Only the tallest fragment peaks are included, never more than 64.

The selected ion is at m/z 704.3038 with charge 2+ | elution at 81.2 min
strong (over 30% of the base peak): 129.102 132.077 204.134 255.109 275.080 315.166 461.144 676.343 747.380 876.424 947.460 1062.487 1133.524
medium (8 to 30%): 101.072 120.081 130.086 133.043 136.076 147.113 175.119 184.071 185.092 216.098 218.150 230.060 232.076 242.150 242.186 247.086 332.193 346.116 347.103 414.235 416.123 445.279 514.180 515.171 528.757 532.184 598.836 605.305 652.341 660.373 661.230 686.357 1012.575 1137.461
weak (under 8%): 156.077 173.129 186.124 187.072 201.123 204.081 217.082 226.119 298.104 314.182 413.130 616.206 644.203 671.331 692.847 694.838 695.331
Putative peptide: [Carbamidomethyl]-GC[Carbamidomethyl]ADAEAAC[Carbamidomethyl]LQGK
Match confidence: highly likely
Not ruled out: none in contention
Modifications: carbamidomethylation on the N-terminus, carbamidomethylation on C2 and carbamidomethylation on C9 | Monoisotopic mass: 1406.5918 Da | Observed mass: 1406.593 Da
Fragment matches: 147.113: y1 | 204.134: y2 | 332.193: y3 | 445.279: y4 | 605.305: y5 | 676.343: y6 | 747.380: y7 | 876.424: y8 | 947.460: y9 | 1062.487: y10 | 1133.524: y11 | 275.080: b2 | 346.116: b3 | 461.144: b4 | 532.184: b5 | 661.230: b6 | 129.102: y1-18 | 130.086: y1-17 | 186.124: y2-18 | 314.182: y3-18 | 315.166: y3-17 | 247.086: a2 | 187.072: internal AD | 204.081: internal C[Carbamidomethyl]A-28 | 232.076: internal C[Carbamidomethyl]A | 242.150: internal LQ | 347.103: internal C[Carbamidomethyl]AD | 101.072: immonium Q | 133.043: immonium C(cam)

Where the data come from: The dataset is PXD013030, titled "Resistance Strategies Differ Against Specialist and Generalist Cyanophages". The digest was prepared with trypsin. Precursors were fragmented using HCD; instrument: Q Exactive.